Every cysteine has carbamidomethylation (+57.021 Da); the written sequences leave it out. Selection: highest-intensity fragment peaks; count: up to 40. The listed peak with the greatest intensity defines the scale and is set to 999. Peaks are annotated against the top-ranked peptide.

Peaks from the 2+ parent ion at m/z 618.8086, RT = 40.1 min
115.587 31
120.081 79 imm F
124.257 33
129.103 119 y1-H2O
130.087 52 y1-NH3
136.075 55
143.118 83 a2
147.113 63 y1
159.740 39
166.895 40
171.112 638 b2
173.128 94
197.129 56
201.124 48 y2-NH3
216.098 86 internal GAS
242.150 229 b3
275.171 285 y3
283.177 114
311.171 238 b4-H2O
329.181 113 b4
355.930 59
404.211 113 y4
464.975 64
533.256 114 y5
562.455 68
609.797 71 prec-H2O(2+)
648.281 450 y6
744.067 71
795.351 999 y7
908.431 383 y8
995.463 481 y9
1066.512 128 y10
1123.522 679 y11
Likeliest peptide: IGASLFDEEGAK (high)
Modifications: none | Monoisotopic mass: 1235.6034 Da | Share of listed intensity explained: 88% | Measured neutral mass: 1235.603 Da

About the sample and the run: This one is from Homo sapiens. These are HCD spectra.